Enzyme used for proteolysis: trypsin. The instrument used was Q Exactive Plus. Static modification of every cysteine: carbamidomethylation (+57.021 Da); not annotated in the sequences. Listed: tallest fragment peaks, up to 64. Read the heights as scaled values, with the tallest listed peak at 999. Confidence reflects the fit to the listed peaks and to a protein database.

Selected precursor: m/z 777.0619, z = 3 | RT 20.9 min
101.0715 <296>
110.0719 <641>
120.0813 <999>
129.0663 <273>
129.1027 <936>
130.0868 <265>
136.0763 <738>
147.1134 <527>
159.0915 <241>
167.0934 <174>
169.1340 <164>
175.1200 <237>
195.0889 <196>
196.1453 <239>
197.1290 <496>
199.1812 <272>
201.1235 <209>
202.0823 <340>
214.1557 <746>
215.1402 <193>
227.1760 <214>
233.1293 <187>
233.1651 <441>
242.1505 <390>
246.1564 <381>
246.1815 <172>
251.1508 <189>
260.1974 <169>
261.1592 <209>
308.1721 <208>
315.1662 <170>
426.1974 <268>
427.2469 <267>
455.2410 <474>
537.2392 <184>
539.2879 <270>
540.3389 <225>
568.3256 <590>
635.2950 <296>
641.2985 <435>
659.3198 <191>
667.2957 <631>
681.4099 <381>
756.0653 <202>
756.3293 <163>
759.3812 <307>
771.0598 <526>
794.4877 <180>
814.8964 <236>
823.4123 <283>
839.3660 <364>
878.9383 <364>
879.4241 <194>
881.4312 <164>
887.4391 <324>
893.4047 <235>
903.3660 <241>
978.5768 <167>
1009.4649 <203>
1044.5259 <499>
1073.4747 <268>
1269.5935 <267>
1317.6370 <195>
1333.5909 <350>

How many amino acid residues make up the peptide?
Length: 20 residues.

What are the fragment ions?
y1 175.12 | y2 246.16 | y5 641.30 | y6 756.33 | y7 903.37 | y9 1073.47 | y9^2 537.24 | y11 1333.59 | y11^2 667.30 | y15^2 881.43 | b2 261.16 | b4 455.24 | b5 568.33 | b6 681.41 | b7 794.49 | y7-CH4SO 839.37 | y11-CH4SO 1269.59 | y11-CH4SO^2 635.30 | b9-H2O 978.58 | a2 233.17 | a4 427.25 | precursor-H2O^3 771.06 | int. GH-CO 167.09 | int. GH 195.09 | int. LT-H2O 197.13 | int. LI-CO 199.18 | int. LT 215.14 | int. LI 227.18 | int. HL 251.15 | int. GHL 308.17 | immonium H 110.07 | immonium F 120.08 | immonium Y 136.08

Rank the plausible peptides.
LFGHLILTTPYGIM(ox)DHEEAR [0.99]

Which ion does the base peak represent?
m/z 120.0813, ion immonium F, the immonium ion of phenylalanine.

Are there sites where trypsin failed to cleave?
Missed cleavages: none.